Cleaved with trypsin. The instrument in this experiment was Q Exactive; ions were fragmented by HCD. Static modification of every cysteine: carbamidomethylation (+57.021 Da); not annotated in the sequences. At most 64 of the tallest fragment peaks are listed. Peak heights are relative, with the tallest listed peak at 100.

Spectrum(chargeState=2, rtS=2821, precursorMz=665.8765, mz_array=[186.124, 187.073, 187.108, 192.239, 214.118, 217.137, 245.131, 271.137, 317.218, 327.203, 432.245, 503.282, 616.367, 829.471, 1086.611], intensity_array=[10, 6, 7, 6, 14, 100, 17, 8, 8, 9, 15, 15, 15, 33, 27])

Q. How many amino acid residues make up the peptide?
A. It has 13 residues.

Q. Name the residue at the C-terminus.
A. Lysine, written K.

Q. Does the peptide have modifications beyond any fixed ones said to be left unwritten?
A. The answer is no.

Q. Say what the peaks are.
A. 186.124 VN-CO internal, 187.073 AD internal, 214.118 VN internal, 217.137 a_2, 245.131 b_2, 271.137 GVN internal, 317.218 y_3, 327.203 NVL internal, 432.245 y_4, 503.282 y_5, 616.367 y_6, 829.471 y_8, 1086.611 y_11

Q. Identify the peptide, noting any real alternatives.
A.
1. MLTGVNVLADAVK [99%]

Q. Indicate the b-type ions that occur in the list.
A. b2.